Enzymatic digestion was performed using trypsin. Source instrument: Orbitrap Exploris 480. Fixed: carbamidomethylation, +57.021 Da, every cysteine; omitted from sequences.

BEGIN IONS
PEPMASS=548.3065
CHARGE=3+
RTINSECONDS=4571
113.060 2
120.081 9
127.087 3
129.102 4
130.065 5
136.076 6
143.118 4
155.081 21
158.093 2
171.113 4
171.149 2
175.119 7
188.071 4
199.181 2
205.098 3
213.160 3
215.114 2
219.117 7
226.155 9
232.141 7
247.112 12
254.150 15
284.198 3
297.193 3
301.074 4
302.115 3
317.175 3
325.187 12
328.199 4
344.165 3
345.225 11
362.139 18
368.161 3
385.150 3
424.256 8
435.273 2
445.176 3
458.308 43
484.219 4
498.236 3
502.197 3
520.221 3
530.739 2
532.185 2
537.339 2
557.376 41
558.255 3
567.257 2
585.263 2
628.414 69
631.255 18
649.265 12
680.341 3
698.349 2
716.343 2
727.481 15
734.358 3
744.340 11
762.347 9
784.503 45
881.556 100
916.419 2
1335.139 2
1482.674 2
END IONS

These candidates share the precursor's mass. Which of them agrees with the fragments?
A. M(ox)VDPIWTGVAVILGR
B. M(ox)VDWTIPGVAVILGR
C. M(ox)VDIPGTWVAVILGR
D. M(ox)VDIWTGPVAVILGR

Candidate B. Matched b and y ions by option: 11 for A, 14 for B, 10 for C and 12 for D.

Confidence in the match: 0.99
Annotation:
175.12  y1
232.14  y2
345.23  y3
458.31  y4
557.38  y5
628.41  y6
727.48  y7
784.50  y8
881.56  y9
247.11  b2
362.14  b3
649.27  b5
762.35  b6
916.42  b8
158.09  y1-NH3
215.11  y2-NH3
328.20  y3-NH3
484.22  b4-CH4SO
585.26  b5-CH4SO
631.26  b5-H2O
698.35  b6-CH4SO
744.34  b6-H2O
219.12  a2
734.36  a6
127.09  int. PG-CO
143.12  int. VA-CO
155.08  int. PG
171.11  int. VA
213.16  int. VI
254.15  int. PGV
284.20  int. AVI
302.12  int. DW
325.19  int. PGVA
424.26  int. PGVAV
537.34  int. PGVAVI